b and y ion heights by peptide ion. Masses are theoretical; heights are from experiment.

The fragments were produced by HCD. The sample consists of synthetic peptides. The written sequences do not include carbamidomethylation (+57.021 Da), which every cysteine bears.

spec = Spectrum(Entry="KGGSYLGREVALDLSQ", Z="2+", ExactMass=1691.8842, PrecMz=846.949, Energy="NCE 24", x=np.array([147.076, 186.124, 234.108, 330.177, 347.193, 462.219, 493.241, 524.283, 559.801, 575.304, 606.325, 616.343, 673.857, 730.399, 773.915, 782.902, 819.447, 948.490, 1030.553, 1047.558, 1087.574, 1118.595, 1200.658, 1231.679, 1346.706, 1363.722, 1459.790, 1507.775, 1546.822, 1564.797]), rel_int=np.array([265, 28, 352, 13, 123, 120, 37, 13, 49, 82, 66, 219, 975, 805, 999, 83, 30, 45, 24, 139, 93, 98, 54, 149, 170, 25, 109, 25, 79, 94]), ann=["y1", "b2", "y2", "b4", "y3", "y4", "b5", "b10++", "b11++", "y5", "b6", "b12++", "b13++", "b14++", "b15++", "y15++", "b8", "b9", "y9", "b10", "y10", "b11", "y11", "b12", "b13", "y12", "b14", "y14", "b15", "y15"])

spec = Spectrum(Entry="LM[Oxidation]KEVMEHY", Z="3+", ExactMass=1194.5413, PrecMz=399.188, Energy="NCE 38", x=np.array([182.081, 195.114, 261.127, 319.140, 448.183, 518.264, 579.223, 678.292, 807.334, 935.429]), rel_int=np.array([137, 111, 91, 999, 223, 82, 212, 131, 156, 27]), ann=["y1", "b3++", "b2", "y2", "y3", "b4", "y4", "y5", "y6", "y7"])

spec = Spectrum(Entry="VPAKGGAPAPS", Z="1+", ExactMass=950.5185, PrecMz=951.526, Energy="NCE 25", x=np.array([197.128, 203.103, 268.166, 371.193, 396.261, 442.230, 453.282, 499.251, 510.303, 556.273, 581.341, 678.393, 684.367, 749.430, 755.405, 846.483, 852.457]), rel_int=np.array([26, 45, 22, 58, 124, 27, 71, 8, 55, 42, 999, 41, 115, 562, 61, 39, 77]), ann=["b2", "y2", "b3", "y4", "b4", "y5", "b5", "y6", "b6", "y7", "b7", "b8", "y8", "b9", "y9", "b10", "y10"])